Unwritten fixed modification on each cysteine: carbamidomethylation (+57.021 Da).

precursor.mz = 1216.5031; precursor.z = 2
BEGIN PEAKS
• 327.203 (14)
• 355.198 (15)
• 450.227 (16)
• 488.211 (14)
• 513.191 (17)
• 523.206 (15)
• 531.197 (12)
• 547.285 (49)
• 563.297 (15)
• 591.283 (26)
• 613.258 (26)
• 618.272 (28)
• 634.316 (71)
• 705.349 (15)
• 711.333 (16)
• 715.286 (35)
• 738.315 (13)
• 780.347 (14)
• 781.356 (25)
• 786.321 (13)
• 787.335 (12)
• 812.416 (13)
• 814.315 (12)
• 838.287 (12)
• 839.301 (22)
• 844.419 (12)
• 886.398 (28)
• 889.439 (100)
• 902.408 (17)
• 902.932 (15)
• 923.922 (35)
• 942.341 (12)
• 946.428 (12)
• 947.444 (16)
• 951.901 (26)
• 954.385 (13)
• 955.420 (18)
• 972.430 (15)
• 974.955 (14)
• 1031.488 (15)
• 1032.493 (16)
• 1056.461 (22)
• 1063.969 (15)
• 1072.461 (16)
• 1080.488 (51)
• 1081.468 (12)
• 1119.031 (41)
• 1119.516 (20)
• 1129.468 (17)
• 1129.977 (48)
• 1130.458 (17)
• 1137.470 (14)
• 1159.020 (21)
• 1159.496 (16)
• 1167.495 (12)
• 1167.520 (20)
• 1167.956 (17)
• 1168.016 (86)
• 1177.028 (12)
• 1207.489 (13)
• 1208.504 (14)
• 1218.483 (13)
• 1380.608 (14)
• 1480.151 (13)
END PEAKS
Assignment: SSPGDSPSAVS(+79.97)PNLS(+79.97)PSASPTSSR 0.90
Chemical formula: C92H152N28O45P2 | Calculated monoisotopic mass: 2430.9942 Da | Explained intensity: 34% | Protein match: Inositol 1,4,5-triphosphate receptor associated 1 (IRAG1, Q9Y6F6) | Residues: 175-198 | Taxon: Homo sapiens | Measured neutral mass: 2430.992 Da
Annotated peaks: 889.439 y9, 634.316 y6, 1080.488 y22-98^2+, 547.285 y5, 715.286 b8, 1167.520 precursor-98^2+, 513.191 b6-18, 902.408 y18-98^2+, 1129.468 y22^2+, 450.227 y4, 355.198 int(PSAV), 705.349 y7, 1380.608 y13, 1207.489 precursor-18^2+, 786.321 b9, 531.197 b6

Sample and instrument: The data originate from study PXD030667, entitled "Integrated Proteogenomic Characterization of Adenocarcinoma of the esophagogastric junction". This sample is of Homo sapiens origin. Enzyme used for proteolysis: trypsin. Measured on autoflex.